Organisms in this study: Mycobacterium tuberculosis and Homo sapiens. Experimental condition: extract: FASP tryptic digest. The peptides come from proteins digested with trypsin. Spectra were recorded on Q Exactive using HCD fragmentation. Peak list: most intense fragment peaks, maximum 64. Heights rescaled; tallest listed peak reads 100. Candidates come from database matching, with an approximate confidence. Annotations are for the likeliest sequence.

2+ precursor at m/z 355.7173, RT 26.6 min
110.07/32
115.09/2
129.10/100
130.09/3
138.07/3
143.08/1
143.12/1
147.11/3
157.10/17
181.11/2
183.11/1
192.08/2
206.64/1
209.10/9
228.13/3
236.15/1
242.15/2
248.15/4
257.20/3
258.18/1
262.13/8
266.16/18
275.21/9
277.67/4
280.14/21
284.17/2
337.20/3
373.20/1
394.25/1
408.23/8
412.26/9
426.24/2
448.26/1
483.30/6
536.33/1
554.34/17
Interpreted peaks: 147.11: y1, 275.21: y2, 412.26: y3, 483.30: y4, 242.15: y4++, 554.34: y5, 277.67: y5++, 157.10: b2, 228.13: b3, 130.09: y1-NH3, 257.20: y2-H2O, 258.18: y2-NH3, 394.25: y3-H2O, 129.10: a2, 115.09: internal-AA-CO, 143.08: internal-AA, 181.11: internal-AH-CO, 209.10: internal-AH, 266.16: internal-HK, 280.14: internal-AAH, 337.20: internal-AHK, 408.23: internal-AAHK, 110.07: immonium H
Candidate peptides: {"GVAAHKK": "near certain"}
PTMs: none
Chemical formula: C31H55N11O8
Calculated monoisotopic mass: 709.4235 Da
Mass error: -4.9 ppm
Intensity explained: 90%
Bonds covered: 5 of 6
Organism: Homo sapiens
Cleavage: one end was not made by the enzyme
Order not fixed by the main ion series: G1-V2